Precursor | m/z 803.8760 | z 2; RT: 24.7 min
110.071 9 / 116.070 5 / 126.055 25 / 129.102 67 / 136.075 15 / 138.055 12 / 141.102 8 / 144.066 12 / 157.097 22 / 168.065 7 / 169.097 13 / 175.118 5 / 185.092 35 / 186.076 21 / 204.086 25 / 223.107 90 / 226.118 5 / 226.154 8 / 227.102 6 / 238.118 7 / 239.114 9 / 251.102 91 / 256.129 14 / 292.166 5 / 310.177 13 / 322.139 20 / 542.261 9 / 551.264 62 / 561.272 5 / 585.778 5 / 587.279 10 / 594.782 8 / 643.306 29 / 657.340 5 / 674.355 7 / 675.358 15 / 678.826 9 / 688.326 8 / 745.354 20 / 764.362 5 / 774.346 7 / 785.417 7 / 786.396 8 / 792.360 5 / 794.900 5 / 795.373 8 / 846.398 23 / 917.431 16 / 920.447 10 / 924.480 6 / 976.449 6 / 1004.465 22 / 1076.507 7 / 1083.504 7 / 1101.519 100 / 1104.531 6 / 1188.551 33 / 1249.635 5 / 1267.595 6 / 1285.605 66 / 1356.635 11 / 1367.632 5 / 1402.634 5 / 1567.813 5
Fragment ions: 310.177 y2 +KY | 587.279 y5 +GGY | 688.326 y6 +T | 745.354 y7 +G | 846.398 y8 +T | 917.431 y9 +A | 1004.465 y10 +S | 1101.519 y11 +P | 551.264 y11(2+) | 1188.551 y12 +S | 594.782 y12(2+) | 1285.605 y13 +P | 643.306 y13(2+) | 1356.635 y14 +A | 678.826 y14(2+) | 251.102 b2 +SY | 322.139 b3 +A | 292.166 y2-H2O | 1083.504 y11-H2O | 542.261 y11-H2O(2+) | 585.778 y12-H2O(2+) | 1267.595 y13-H2O | 223.107 a2 | 141.102 int AP-CO | 157.097 int PS-CO | 169.097 int AP | 185.092 int PS | 238.118 int APS-H2O | 256.129 int APS | 136.075 imm Y
First choice: SYAPSPSATGTGGYKY
Chance of being right: 0.99
Modified residues: none | Precursor error: +3.9 ppm | Cleavages seen: 11 of 15 | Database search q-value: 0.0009 | Taxon: Diaphorina citri | Neutral mass: 1605.737 Da | Order not shown by the fragments: S1-Y2, G12-Y14, K15-Y16

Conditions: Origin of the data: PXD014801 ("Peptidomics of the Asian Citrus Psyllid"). Organism of origin: Diaphorina citri. Protease: none. The instrument used was Orbitrap Fusion Lumos.